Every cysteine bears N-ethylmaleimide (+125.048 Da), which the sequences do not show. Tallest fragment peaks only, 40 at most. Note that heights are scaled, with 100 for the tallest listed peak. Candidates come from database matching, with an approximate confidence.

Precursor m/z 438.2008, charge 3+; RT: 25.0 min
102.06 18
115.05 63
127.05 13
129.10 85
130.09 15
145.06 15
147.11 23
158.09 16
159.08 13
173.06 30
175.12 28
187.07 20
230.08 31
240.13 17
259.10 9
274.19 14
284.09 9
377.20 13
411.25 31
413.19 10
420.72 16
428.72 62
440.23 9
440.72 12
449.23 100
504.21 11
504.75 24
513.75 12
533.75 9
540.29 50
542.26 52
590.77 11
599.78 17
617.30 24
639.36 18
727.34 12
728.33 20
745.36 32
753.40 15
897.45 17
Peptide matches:
- GGDGEGSNVEHVR - 99%
Elemental formula: C51H81N19O22
Mass error: +0.2 ppm
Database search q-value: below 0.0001
Residues the ladder does not order: none
Interpreted peaks: 102.06 [imm E] | 115.05 [b2] | 127.05 [internal GS-18] | 145.06 [internal GS] | 158.09 [y1-17] | 159.08 [internal GE-28] | 173.06 [internal GD] | 175.12 [y1] | 187.07 [internal GE] | 230.08 [b3] | 259.10 [internal GSN] | 274.19 [y2] | 377.20 [y6(2+)] | 411.25 [y3] | 420.72 [y7(2+)] | 440.23 [y8-18(2+)] | 440.72 [y8-17(2+)] | 449.23 [y8(2+)] | 504.75 [y9-18(2+)] | 513.75 [y9(2+)] | 533.75 [y10-17(2+)] | 540.29 [y4] | 542.26 [y10(2+)] | 590.77 [y11-18(2+)] | 599.78 [y11(2+)] | 639.36 [y5] | 753.40 [y6] | 897.45 [y8]

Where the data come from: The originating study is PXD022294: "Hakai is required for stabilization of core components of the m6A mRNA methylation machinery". Sample source (organism): Drosophila melanogaster. The study asks how the E3 ubiquitin ligase Hakai contributes to the m6A mRNA methyltransferase complex in Drosophila S2R+ cells. Proteome analyses compared Hakai-depleted cells with lacZ dsRNA control cells using SILAC forward and reverse label swaps, and label-free proteomes were acquired for control knockdowns. Sample details: strain: S2R+; material: cells; genotype: control knockdown (lacZ dsRNA). Proteolytic enzyme: trypsin. Instrument: Q Exactive Plus; fragmentation: HCD.